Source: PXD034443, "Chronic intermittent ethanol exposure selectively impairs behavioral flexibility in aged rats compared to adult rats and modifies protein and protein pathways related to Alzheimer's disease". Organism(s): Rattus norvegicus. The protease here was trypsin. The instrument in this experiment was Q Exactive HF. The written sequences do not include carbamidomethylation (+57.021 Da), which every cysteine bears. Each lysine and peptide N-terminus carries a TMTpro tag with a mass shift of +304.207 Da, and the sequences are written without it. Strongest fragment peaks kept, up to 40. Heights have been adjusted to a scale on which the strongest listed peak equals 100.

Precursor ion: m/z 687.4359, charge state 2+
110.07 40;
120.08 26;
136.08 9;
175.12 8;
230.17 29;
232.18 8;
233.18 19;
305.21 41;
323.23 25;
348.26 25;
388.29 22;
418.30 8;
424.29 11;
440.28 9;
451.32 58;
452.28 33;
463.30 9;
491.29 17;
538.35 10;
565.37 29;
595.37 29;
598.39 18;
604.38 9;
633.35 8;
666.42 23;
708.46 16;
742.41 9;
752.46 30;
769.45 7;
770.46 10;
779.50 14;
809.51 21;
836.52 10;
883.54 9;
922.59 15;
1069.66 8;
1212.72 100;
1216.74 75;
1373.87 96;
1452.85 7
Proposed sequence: FLTLGSK
How sure: 99%
Modifications: only the fixed ones
Share of listed intensity explained: 45%
Bonds covered: 6 of 6
Ions assigned:
y1: 451.32
y2: 538.35
y3: 595.37
y4: 708.46
y5: 809.51
y6: 922.59
b1: 452.28
b2: 565.37
b3: 666.42
b4: 779.50
b5: 836.52
a1: 424.29
precursor: 1373.87
Imm-F: 120.08
whole tag: 305.21